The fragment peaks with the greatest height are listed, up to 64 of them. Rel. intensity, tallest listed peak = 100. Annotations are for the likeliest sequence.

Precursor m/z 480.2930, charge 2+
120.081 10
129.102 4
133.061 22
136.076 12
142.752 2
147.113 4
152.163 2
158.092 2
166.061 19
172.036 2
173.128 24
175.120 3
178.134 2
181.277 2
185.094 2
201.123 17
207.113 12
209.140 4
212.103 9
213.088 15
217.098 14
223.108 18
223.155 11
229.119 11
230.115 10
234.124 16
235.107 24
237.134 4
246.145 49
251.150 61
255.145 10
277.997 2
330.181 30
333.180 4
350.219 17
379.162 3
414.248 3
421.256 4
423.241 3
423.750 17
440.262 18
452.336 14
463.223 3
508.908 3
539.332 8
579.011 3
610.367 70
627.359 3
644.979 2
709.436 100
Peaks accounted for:
158.092 y1-17
175.120 y1
209.140 internal HV-28
223.155 a2
237.134 internal HV
251.150 b2
255.145 y2-17
350.219 b3
421.256 b4
423.750 y8^2
440.262 y4
539.332 y5
610.367 y6
709.436 y7
Candidate peptides:
1) LHVAVPAPR (99%)
Modified residues: none
Formula: C44H74N14O10
Calculated monoisotopic mass: 958.5712 Da
Precursor error: +0.2 ppm
Matched intensity: 47%
Bonds covered: 6 of 8
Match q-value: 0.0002
Measured neutral mass: 958.571 Da
Residues the ladder does not order: P6-P8

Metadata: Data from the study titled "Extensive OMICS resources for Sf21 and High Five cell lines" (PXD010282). The study covers Spodoptera frugiperda and Trichoplusia ni. Conditions of this sample: strain: High Five; material: cells; extract: tryptic peptides, high pH reversed-phase prefractionated; method: MaxQuant Andromeda peak list, HCD FTMS. enzyme=trypsin. The software merged each recognised isotope cluster into one peak at charge 1.